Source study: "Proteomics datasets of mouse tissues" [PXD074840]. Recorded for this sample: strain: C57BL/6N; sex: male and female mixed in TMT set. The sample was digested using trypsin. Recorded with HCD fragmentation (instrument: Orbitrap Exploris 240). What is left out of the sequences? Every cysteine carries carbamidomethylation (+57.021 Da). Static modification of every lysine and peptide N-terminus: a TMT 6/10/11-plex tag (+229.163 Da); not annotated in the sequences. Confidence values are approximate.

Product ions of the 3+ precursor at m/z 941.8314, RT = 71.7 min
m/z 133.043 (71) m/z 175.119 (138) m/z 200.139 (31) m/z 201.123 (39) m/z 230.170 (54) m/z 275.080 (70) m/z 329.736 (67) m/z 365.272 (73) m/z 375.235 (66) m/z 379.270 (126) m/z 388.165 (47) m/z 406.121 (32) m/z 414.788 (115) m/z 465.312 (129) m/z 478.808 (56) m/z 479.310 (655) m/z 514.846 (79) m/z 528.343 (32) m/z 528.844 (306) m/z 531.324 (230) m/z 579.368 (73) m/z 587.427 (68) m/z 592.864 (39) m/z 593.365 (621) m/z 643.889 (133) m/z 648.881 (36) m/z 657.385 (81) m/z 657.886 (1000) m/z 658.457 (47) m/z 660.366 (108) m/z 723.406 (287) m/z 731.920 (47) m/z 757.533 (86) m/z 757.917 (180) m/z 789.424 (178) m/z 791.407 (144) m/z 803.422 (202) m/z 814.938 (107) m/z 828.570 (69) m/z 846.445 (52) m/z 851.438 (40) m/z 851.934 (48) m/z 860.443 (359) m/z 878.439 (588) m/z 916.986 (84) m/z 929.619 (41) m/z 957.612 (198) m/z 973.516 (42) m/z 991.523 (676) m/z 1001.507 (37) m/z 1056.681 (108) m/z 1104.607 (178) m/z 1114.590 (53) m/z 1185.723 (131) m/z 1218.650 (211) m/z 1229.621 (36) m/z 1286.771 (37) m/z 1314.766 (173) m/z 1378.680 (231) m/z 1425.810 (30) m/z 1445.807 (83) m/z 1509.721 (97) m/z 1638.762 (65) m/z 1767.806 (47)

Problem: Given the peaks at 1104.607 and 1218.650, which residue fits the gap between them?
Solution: Measured gap 114.043 versus residue mass 114.043: a match to asparagine (N).

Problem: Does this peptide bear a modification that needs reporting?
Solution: No modification to report.

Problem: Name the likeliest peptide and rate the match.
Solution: KAVAEVEEMCNILSMEGVTVR, probability 0.99

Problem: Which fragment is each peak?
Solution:
133.043: imm(C(cam))
175.119: y_1
201.123: internal LS
230.170: tag ion
275.080: internal CN
329.736: b_2^2
375.235: y_3
379.270: b_3^2
388.165: internal CNI
406.121: internal MCN
414.788: b_4^2
479.310: b_5^2
528.844: b_6^2
531.324: y_5
587.427: b_1
593.365: b_7^2
648.881: b_8-H2O^2
657.886: b_8^2
660.366: y_6
723.406: b_9^2
757.533: b_3
791.407: y_7
803.422: b_10^2
828.570: b_4
851.438: b_11-H2O^2
851.934: b_11-NH3^2
860.443: b_11^2
878.439: y_8
916.986: b_12^2
929.619: a_5
957.612: b_5
991.523: y_9
1056.681: b_6
1104.607: y_10
1185.723: b_7
1218.650: y_11
1286.771: a_8
1314.766: b_8
1378.680: y_12
1445.807: b_9
1509.721: y_13
1638.762: y_14
1767.806: y_15